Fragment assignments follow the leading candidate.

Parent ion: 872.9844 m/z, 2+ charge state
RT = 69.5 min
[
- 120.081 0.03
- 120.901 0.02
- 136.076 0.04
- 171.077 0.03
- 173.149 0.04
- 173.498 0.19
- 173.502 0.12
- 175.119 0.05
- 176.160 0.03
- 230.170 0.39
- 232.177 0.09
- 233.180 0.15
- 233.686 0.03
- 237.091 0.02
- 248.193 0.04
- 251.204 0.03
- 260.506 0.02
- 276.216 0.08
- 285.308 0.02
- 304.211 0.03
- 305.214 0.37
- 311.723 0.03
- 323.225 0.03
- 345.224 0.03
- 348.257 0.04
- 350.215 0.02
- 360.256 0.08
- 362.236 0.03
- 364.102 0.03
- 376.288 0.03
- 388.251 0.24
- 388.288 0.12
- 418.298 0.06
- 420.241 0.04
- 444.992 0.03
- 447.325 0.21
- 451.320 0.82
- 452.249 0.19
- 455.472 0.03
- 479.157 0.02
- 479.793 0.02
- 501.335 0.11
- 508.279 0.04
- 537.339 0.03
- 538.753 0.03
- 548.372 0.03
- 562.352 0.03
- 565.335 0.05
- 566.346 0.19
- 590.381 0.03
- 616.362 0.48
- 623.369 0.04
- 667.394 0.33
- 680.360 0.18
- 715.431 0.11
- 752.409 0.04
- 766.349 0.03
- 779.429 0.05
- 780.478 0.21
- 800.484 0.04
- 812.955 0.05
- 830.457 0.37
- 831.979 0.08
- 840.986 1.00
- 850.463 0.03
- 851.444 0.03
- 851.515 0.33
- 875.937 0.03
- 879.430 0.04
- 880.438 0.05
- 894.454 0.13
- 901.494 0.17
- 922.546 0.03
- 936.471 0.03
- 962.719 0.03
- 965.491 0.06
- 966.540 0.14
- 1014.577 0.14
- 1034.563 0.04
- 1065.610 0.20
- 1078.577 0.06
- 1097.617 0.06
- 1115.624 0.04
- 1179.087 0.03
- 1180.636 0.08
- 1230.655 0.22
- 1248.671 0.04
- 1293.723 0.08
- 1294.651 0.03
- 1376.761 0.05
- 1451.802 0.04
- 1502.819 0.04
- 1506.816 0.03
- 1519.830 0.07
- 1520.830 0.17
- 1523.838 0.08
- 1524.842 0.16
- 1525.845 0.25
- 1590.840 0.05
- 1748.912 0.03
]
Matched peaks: y1+ +K(+304.21) (451.32) | y2+ +D (566.35) | y3+ +T (667.39) | y4+ +L (780.48) | y5+ +A (851.52) | y6+ +D (966.54) | y7+ +V (1065.61) | y8+ +D (1180.64) | y9+ +I (1293.72) | b1+ +(+304.21)-M(+15.99) (452.25) | b2+ +I (565.34) | b3+ +D (680.36) | b4+ +V (779.43) | b5+ +D (894.45) | b6+ +A (965.49) | b7+ +L (1078.58) | b9+ +TD (1294.65) | b2-CH4SO+ (501.34) | b3-CH4SO+ (616.36) | b4-CH4SO+ (715.43) | b5-CH4SO+ (830.46) | b6-CH4SO+ (901.49) | b7-CH4SO+ (1014.58) | b8-CH4SO+ (1115.62) | b9-CH4SO+ (1230.66) | a2+ (537.34) | precursor-CH4SO++ (840.99) | cleaved tag (305.21)
Matches: {"(+304.21)-M(+15.99)IDVDALTDK(+304.21)": "high, 99%"}
Molecular formula: C63[13C]14H131N13[15N]4O25S
Mass error: -1.8 ppm
Share of listed intensity explained: 59%
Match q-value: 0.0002
Source protein: Xaa-Pro aminopeptidase 1 (Xpnpep1, O54975)
Observed mass: 1743.954 Da

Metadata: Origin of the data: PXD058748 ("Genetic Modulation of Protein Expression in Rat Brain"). The sample derives from Rattus norvegicus. Recorded for this sample: material: whole brain. Cleavage enzyme: trypsin. These are HCD spectra acquired on Orbitrap Fusion.